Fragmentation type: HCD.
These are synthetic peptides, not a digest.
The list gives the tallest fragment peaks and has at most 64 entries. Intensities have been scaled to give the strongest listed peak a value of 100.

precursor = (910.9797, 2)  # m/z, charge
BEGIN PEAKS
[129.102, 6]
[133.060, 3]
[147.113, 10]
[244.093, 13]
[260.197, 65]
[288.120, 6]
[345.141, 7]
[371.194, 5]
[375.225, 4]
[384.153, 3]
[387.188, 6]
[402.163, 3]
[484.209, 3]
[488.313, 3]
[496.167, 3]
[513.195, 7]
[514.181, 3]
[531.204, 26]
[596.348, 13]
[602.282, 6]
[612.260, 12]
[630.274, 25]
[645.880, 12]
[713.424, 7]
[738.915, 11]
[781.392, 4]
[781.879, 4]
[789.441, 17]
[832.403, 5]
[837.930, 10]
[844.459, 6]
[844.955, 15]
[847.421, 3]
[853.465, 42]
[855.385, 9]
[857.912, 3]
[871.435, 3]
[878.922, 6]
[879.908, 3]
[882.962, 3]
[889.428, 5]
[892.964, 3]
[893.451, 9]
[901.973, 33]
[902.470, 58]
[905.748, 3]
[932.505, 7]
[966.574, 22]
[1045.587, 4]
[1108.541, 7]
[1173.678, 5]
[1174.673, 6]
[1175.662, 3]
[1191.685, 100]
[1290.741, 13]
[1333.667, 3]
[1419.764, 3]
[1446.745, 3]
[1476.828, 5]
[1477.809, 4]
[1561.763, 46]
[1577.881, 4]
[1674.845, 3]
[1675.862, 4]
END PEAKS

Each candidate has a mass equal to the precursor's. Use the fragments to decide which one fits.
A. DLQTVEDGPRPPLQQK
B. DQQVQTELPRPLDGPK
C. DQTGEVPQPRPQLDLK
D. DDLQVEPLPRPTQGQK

Answer: C

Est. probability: 99%
Assigned peaks: y1 147.11, y2 260.20, y3 375.23, y4 488.31, y6 713.42, y8 966.57, y10 1191.69, y10^2 596.35, y11 1290.74, y11^2 645.88, y13 1476.83, y13^2 738.92, y14 1577.88, y14^2 789.44, y15^2 853.47, b2 244.09, b3 345.14, b4 402.16, b5 531.20, b6 630.27, b8 855.39, b10 1108.54, b12 1333.67, b13 1446.75, b14 1561.76, b14^2 781.39, b15 1674.85, b15^2 837.93, y1-H2O 129.10, y10-H2O 1173.68, y10-NH3 1174.67, y15-H2O^2 844.46, y15-NH3^2 844.96, b4-H2O 384.15, b5-H2O 513.20, b5-NH3 514.18, b6-H2O 612.26, a6 602.28, precursor-H2O^2 901.97, precursor-NH3^2 902.47, int. TGE 288.12, int. TGEV 387.19, b15 13C 1675.86